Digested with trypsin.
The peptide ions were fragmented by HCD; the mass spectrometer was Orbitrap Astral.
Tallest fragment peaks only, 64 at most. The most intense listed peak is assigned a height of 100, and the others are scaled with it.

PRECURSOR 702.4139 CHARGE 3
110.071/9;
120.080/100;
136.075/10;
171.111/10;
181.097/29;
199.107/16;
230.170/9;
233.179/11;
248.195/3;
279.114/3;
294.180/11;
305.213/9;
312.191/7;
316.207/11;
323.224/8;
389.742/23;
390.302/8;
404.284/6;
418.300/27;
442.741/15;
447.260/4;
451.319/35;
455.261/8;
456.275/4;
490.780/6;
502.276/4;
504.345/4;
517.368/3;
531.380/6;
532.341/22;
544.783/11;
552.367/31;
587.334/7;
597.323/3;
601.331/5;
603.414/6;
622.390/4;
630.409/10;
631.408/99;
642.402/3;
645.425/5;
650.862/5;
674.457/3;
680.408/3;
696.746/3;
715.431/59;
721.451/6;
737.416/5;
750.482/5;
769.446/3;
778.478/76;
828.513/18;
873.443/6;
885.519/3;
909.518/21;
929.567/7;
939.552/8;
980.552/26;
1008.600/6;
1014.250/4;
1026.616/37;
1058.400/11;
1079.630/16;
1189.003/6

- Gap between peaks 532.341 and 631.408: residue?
  Between the peaks lies a gap of 99.067, matching valine (V), for which the residue mass is 99.068.

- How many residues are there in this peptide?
  The peptide is 13 residues long.

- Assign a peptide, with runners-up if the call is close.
  (tmtpro)-INVFMAVPTIYTK(tmtpro) (high, 99%)

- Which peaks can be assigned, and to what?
  120.080 (imm. F), 136.075 (imm. Y), 171.111 (int(AV)), 181.097 (int(PT-H2O)), 199.107 (int(PT)), 279.114 (int(FM)), 294.180 (int(PTI-H2O)), 305.213 (intact tag), 312.191 (int(PTI)), 390.302 (a_1), 418.300 (b_1), 451.319 (y_1), 456.275 (y_5-H2O 2+), 504.345 (a_2), 532.341 (b_2), 552.367 (y_2), 603.414 (a_3), 631.408 (b_3), 696.746 (precursor-NH3 3+), 715.431 (y_3), 750.482 (a_4), 778.478 (b_4), 828.513 (y_4), 909.518 (b_5), 929.567 (y_5), 980.552 (b_6), 1008.600 (y_6-H2O), 1026.616 (y_6), 1079.630 (b_7)

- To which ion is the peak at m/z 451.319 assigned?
  The signal at m/z 451.319 is annotated y_1: the last residue (K), charge 1+.